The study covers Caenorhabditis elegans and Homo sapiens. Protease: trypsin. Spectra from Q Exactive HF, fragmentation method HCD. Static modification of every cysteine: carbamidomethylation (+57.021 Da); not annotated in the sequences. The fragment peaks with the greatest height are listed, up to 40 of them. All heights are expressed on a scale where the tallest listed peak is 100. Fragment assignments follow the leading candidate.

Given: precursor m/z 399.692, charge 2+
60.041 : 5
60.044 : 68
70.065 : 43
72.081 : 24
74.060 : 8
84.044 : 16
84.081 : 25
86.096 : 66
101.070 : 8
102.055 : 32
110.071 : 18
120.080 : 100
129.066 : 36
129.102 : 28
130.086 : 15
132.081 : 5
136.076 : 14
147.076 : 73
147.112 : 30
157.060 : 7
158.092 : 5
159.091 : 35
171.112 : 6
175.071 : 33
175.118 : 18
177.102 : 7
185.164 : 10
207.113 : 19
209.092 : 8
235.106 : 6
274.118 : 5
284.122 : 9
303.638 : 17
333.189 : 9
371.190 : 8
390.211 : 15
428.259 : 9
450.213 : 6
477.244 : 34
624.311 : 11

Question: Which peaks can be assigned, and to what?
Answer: 147.112: y1 +K, 333.189: y2 +W, 390.211: y3 +G, 477.244: y4 +S, 624.311: y5 +F, 175.071: b2 +SS, 129.102: y1-18, 130.086: y1-17, 157.060: b2-18, 60.044: a1, 147.076: a2, 207.113: internal-SF-28, 235.106: internal-SF, 84.081: Imm-K-17, 120.080: Imm-F, 159.091: Imm-W

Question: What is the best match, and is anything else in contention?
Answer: SSFSGWK
Assignment confidence: confident

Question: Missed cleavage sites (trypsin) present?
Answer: No, none.

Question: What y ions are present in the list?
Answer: y1, y2, y3, y4 and y5.